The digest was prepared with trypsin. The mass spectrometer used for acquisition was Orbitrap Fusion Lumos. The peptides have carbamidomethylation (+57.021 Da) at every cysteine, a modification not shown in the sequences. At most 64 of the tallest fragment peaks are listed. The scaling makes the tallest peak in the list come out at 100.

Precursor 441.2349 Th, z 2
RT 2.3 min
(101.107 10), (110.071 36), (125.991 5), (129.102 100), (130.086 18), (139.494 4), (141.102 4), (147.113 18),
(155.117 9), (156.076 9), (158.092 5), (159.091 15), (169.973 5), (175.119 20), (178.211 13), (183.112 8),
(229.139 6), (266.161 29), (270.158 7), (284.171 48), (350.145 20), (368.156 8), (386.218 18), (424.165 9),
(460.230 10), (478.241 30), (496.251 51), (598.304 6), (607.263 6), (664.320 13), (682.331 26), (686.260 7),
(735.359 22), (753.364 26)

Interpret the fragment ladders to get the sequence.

Neutral precursor mass: 880.455 Da, from m/z 441.2349 at charge 2+.

y-ion series, C-terminus onward, starting at 19.018 (water plus a proton):
y1 147.113: +128.095 = K
y2 284.171: +137.058 = H
y4 496.251: +212.080 = a gap, perhaps D + P
y5 682.331: +186.080 = W
y6 753.364: +71.033 = A
From: last y ion; to: whole peptide (MH+); difference: 128.10 = K

Series: b; read from: N-terminus; start: a proton (1.007):
b(n) 386.218: +385.211 = an unread stretch
b(n) 598.304: +212.086 = a gap, perhaps D + P
b(n) 735.359: +137.055 = H
The gap from the last b ion to the whole peptide (MH+, less water) is 128.09, which corresponds to K

That gives KAW[gap 212.086]HK; these steps do not settle the rest.

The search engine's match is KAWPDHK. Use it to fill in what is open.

PD weighs 212.080, for the gap of 212.086.
The whole peptide comes to 880.456 Da, against 880.455 measured.

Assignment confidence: high, 99%
Fragment annotation: 101.11 (a1); 110.07 (Imm-H); 129.10 (y1-H2O); 130.09 (y1-NH3); 147.11 (y1); 159.09 (Imm-W); 183.11 (b2-NH3); 266.16 (y2-H2O); 284.17 (y2); 350.15 (int. PDH); 386.22 (b3); 478.24 (y4-H2O); 496.25 (y4); 598.30 (b5); 664.32 (y5-H2O); 682.33 (y5); 735.36 (b6); 753.36 (y6)